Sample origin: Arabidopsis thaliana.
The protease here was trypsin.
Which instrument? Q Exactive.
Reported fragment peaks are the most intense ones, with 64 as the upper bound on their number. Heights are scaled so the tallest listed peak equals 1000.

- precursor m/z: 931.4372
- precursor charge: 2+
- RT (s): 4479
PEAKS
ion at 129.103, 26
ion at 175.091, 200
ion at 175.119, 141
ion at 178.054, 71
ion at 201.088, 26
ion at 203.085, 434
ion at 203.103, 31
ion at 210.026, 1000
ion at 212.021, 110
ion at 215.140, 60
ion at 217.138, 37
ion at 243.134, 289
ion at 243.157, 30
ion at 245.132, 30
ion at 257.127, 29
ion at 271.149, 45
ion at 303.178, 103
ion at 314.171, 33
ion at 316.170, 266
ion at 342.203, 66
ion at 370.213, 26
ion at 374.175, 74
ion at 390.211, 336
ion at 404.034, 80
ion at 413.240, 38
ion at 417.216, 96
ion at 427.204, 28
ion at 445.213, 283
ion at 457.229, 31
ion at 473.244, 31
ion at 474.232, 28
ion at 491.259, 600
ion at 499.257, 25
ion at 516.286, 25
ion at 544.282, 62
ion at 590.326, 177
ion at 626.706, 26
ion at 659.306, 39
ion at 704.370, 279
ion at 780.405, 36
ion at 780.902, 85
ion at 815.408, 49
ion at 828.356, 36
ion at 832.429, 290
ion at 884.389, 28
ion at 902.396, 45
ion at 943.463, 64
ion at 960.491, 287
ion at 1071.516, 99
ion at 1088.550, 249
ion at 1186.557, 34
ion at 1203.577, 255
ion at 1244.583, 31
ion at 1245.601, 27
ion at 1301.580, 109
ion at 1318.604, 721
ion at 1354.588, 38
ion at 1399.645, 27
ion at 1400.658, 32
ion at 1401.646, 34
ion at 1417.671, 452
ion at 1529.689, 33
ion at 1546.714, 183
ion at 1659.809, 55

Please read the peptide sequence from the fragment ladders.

Given a precursor m/z of 931.4372 and a charge of 2+, the neutral mass equals 1860.860 Da.

Take water plus a proton (19.018) as the start and read the y series from the C-terminus:
y1 175.119: +156.101 = R
y2 303.178: +128.059 = Q
y3 390.211: +87.033 = S
y4 491.259: +101.048 = T
y5 590.326: +99.067 = V
y6 704.370: +114.044 = N
y7 832.429: +128.059 = Q
y8 960.491: +128.062 = Q
y9 1088.550: +128.059 = Q
y10 1203.577: +115.027 = D
y11 1318.604: +115.027 = D
y12 1417.671: +99.067 = V
y13 1546.714: +129.043 = E
y14 1659.809: +113.095 = L/I
Subtracting the last y ion from MH+: 202.06 = a gap (could be A + M, or D + S, in either order)

b ions: N-terminus first, starting mass one proton (1.007):
b2 203.085: +202.078 = a gap (could be A + M, or D + S, or T + T, in either order)
b3 316.170: +113.085 = L/I
b4 445.213: +129.043 = E
b5 544.282: +99.069 = V
b6 659.306: +115.024 = D
b8 902.396: +243.090 = a gap (could be D + Q, or E + N, or G + W, in either order)

These steps get as far as <202.078>LEVDDQQQNVTSQR, leaving the gaps open. I and L are not distinguished.

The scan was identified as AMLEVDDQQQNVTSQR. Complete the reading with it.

202.078: AM, 202.078 by calculation
Total: 1860.864 Da calculated, 1860.860 Da from the precursor.

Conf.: secure
Peak identities: 1318.60 is y(11); 491.26 is y(4); 1417.67 is y(12); 203.09 is b(2); 390.21 is y(3); 832.43 is y(7); 243.13 is int. LE; 960.49 is y(8); 445.21 is b(4); 704.37 is y(6); 316.17 is b(3); 1203.58 is y(10); 1088.55 is y(9); 175.09 is a(2); 1546.71 is y(13); 590.33 is y(5); 175.12 is y(1); 1301.58 is y(11)-NH3; 303.18 is y(2); 1071.52 is y(9)-NH3; 417.22 is a(4); 374.18 is int. MLE; 342.20 is int. LEV; 943.46 is y(8)-NH3; 544.28 is b(5); 215.14 is int. LE-CO; 1659.81 is y(14); 815.41 is y(7)-NH3; 902.40 is b(8); 659.31 is b(6); 1354.59 is b(12)-NH3; 217.14 is int. ML-CO; 1186.56 is y(10)-NH3; 1529.69 is y(13)-NH3; 457.23 is int. LEVD; 473.24 is y(4)-H2O; 245.13 is int. ML; 257.13 is int. QQ; 474.23 is y(4)-NH3; 884.39 is b(8)-H2O; 427.20 is b(4)-H2O; 516.29 is a(5)